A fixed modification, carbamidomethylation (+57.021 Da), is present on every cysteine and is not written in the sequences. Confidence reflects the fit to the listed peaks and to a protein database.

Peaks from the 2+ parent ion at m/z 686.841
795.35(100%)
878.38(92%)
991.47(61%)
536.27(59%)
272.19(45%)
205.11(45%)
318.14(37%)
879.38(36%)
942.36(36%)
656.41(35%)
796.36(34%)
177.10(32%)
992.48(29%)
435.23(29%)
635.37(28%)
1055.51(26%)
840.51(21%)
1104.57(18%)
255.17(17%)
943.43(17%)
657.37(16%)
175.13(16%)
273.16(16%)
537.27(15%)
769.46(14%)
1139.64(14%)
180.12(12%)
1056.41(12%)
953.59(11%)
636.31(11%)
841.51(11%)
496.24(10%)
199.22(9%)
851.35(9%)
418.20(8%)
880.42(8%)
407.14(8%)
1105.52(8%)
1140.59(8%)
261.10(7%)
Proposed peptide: GFLLM[+15.9949]CVTYPR
Match confidence: 99%
Modified residues: oxidation on M5
Molecular formula: C62H97N15O16S2
Calculated monoisotopic mass: 1371.6679 Da
Explained intensity: 56%
Backbone bonds with an ion: 9 of 10
Protein: FdxH (fdxH, Q9KJL1)
Location: 79-89
Precursor neutral mass: 1371.667 Da
Order taken from the database: G1-F2
Peaks accounted for:
795.35  y6
536.27  y4
272.19  y2
205.11  b2
318.14  b3
942.36  y7
796.36  y6 isotope
177.10  a2
435.23  y3
635.37  y5
1055.51  y8
255.17  y2-NH3
943.43  y7 isotope
175.13  y1
537.27  y4 isotope
1056.41  y8 isotope
636.31  y5 isotope
418.20  y3-NH3

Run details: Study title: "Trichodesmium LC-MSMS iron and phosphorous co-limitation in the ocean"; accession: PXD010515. Species sampled: Trichodesmium erythraeum IMS101. Sample details: strain: IMS101. The protein sample was treated with trypsin for digestion. Measured on Orbitrap Fusion. Low-resolution MS/MS; allow 0.5 m/z on fragment masses.